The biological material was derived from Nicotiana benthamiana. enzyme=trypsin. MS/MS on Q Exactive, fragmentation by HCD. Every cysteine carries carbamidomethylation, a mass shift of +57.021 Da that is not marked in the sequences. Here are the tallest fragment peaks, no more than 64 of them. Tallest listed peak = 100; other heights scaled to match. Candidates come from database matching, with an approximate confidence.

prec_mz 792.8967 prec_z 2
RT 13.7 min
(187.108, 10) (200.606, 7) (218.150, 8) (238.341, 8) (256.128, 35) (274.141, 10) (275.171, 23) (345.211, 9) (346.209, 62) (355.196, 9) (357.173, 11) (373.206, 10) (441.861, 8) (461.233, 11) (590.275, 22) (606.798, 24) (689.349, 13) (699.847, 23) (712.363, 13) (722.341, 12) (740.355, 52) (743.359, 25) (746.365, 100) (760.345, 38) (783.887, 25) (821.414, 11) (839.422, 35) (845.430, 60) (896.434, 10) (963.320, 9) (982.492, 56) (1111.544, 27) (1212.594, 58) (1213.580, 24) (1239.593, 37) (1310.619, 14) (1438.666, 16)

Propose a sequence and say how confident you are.
VSSVTEHVGVQ[Deamidated]DAGAK, very high

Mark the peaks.
y8	746.365
y4	346.209
y9	845.430
y12	1212.594
y10	982.492
b7	740.355
b12	1239.593
b8	839.422
b3-H2O	256.128
y11	1111.544
parent-H2O++	783.887
y15++	743.359
y12++	606.798
y14++	699.847
y3	275.171
y6	590.275
b15	1438.666
b13	1310.619
y7	689.349
a7	712.363
b7-H2O	722.341
y5	461.233
b8-H2O	821.414
b3	274.141
b4	373.206
b2	187.108
b9	896.434
b4-H2O	355.196
a4	345.211
y2	218.150

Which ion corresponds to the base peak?
Ion y8 is the peak at m/z 746.365: the last 8 residues (GVQDAGAK), charge 1+.